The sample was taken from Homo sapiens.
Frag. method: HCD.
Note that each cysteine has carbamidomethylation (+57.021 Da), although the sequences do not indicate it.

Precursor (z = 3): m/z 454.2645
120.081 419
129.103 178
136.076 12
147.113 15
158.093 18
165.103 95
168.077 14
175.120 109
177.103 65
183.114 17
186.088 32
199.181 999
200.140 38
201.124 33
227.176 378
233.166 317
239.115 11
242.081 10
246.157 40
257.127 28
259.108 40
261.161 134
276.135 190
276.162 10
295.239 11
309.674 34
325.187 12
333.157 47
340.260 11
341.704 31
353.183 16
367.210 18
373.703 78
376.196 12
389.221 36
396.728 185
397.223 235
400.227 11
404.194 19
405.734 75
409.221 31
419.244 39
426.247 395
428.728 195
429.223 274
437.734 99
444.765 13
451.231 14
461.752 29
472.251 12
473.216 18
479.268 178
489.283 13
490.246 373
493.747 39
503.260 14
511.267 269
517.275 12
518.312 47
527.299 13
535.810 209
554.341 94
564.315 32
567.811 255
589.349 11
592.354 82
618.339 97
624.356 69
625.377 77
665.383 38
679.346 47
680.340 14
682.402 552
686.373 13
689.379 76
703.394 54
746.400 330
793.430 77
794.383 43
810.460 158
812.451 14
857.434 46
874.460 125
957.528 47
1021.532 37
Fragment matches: 120.081: Imm-F, 158.093: y1-NH3, 175.120: y1, 186.088: internal QG, 199.181: a2, 200.140: internal AK, 227.176: b2, 233.166: internal LF-CO, 246.157: y2, 257.127: internal QGA, 261.161: internal LF, 276.135: internal FQ, 309.674: y5(2+), 333.157: internal FQG, 340.260: b3, 341.704: y7-CH4SO(2+), 373.703: y7(2+), 389.221: internal LFQ, 404.194: internal FQGA, 405.734: y8-CH4SO(2+), 426.247: y4-CH4SO, 429.223: y8-NH3(2+), 437.734: y8(2+), 473.216: y4-NH3, 479.268: y9-CH4SO(2+), 490.246: y4, 511.267: y9(2+), 535.810: y10-CH4SO(2+), 554.341: y5-CH4SO, 567.811: y10(2+), 592.354: y11-CH4SO(2+), 618.339: y5, 624.356: y11(2+), 625.377: y6-CH4SO, 682.402: y7-CH4SO, 689.379: y6, 746.400: y7, 810.460: y8-CH4SO, 857.434: y8-NH3, 874.460: y8, 957.528: y9-CH4SO, 1021.532: y9
Top candidate: ILLFQGAKPM[Oxidation]AR
Match probability: 0.99
Calculated monoisotopic mass: 1359.7697 Da | Precursor error: +1.5 ppm | Backbone bonds with an ion: 10 of 11 | Source protein: Thioredoxin domain-containing protein 15 (TXNDC15, Q96J42) | Location: 265-276